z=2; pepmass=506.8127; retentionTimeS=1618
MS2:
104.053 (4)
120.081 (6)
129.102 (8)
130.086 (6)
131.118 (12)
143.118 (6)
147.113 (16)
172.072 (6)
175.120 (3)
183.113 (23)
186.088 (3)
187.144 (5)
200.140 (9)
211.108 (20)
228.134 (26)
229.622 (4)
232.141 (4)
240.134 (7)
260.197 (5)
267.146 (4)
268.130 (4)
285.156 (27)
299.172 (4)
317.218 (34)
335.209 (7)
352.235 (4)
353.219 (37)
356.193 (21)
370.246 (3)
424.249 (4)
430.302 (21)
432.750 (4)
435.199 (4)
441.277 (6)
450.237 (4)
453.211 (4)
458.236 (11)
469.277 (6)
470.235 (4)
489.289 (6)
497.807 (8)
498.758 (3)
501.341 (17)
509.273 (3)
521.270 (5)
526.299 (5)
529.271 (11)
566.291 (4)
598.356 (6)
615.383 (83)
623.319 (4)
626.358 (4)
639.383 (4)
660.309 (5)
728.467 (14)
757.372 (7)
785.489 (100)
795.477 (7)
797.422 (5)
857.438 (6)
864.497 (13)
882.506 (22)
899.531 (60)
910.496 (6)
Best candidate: LNGINAIGIK (confidence 0.99)
Theoretical neutral mass: 1011.6077 Da; Error: +3.1 ppm; Cleavages seen: 9 of 9; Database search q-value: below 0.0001; From protein: DNA gyrase subunit A (gyrA, F0RHG5); Organism: Cellulophaga lytica
Explained peaks: 147.113 (y1) | 260.197 (y2) | 317.218 (y3) | 430.302 (y4) | 501.341 (y5) | 615.383 (y6) | 728.467 (y7) | 785.489 (y8) | 899.531 (y9) | 228.134 (b2) | 285.156 (b3) | 129.102 (y1-H2O) | 130.086 (y1-NH3) | 598.356 (y6-NH3) | 882.506 (y9-NH3) | 211.108 (b2-NH3) | 267.146 (b3-H2O) | 268.130 (b3-NH3) | 566.291 (b6-NH3) | 200.140 (a2) | 497.807 (p-H2O(2+)) | 172.072 (NG internal) | 186.088 (NA internal) | 299.172 (INA internal) | 356.193 (GINA internal)

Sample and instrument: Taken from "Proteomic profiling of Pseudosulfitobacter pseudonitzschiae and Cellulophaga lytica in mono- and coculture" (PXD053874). Species listed for the study: Cellulophaga lytica and Pseudosulfitobacter pseudonitzschiae. Recorded for this sample: material: cells from agar colonies; medium: RMAR agar (1.2% agar). Proteins were cut into peptides with trypsin. Recorded with HCD fragmentation (instrument: Orbitrap Exploris 480).